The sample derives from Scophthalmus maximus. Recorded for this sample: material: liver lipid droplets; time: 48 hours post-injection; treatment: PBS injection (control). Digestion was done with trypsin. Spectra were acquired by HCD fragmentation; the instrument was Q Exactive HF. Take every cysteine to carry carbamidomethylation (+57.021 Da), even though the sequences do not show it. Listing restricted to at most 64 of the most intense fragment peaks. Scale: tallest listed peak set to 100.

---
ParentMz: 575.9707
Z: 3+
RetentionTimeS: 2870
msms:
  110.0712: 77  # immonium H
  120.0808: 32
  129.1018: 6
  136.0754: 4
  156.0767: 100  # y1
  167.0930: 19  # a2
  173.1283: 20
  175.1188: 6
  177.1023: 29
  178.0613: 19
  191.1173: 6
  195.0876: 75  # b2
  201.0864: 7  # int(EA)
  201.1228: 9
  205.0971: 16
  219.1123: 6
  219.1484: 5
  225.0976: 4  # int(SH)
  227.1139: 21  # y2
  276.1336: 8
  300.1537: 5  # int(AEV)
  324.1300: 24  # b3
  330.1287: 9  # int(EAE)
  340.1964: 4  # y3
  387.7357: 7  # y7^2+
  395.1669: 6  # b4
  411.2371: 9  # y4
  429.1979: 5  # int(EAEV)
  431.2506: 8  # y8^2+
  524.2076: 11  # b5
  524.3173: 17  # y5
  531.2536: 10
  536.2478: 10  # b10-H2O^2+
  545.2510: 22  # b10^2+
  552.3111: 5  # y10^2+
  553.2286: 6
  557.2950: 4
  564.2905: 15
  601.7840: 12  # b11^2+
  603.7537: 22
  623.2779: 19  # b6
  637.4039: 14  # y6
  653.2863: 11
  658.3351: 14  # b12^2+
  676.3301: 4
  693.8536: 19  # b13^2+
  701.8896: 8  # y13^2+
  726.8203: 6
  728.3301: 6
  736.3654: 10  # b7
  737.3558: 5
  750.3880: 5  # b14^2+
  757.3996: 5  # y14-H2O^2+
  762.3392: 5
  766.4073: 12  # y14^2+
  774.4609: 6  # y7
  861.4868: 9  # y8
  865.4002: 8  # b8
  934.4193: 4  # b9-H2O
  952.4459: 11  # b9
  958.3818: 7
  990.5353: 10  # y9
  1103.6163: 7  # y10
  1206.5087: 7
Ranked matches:
1. GHEAEVIESHILALAH - 0.99
Mods: none
Calculated mass: 1724.8846 Da
Share of listed intensity explained: 69%
Backbone bonds with an ion: 14 of 15
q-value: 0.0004
Measured neutral mass: 1724.890 Da
Stretches of unproven order: G1-H2